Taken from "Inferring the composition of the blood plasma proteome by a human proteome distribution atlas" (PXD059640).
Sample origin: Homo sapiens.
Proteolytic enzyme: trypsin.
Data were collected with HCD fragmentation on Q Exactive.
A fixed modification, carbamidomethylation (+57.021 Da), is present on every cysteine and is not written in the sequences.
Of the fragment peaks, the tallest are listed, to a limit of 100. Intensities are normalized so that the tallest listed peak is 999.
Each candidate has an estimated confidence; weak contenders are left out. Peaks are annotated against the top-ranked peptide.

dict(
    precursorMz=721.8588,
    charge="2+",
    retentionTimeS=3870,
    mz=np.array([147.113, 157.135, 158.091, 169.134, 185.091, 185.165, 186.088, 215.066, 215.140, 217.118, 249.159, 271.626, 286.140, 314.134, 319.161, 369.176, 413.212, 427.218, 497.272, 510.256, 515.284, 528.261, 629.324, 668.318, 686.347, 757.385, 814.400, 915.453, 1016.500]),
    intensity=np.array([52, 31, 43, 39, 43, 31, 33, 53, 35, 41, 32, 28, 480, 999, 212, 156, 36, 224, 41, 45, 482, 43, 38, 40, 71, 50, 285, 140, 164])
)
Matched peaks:
* 147.11 = y1
* 186.09 = int(GAG)
* 215.07 = b2
* 215.14 = int(LT)
* 286.14 = a3
* 314.13 = b3
* 319.16 = y3
* 369.18 = int(PVGD)
* 427.22 = b4
* 497.27 = y5-H2O
* 510.26 = b5-H2O
* 515.28 = y5
* 528.26 = b5
* 668.32 = b7-H2O
* 814.40 = b9
* 915.45 = y10
* 1016.50 = y11
Possible identities:
* (fo)-ADVLTTGAGNPVGDK (0.90)
Molecular formula: C60H99N17O24 | Calculated mass: 1441.7049 Da | Precursor error: -1.3 ppm | Matched intensity: 88% | Backbone bonds with an ion: 8 of 14 | Residues whose order the peaks leave open: A1-D2, T6-G9, P11-V12, G13-D14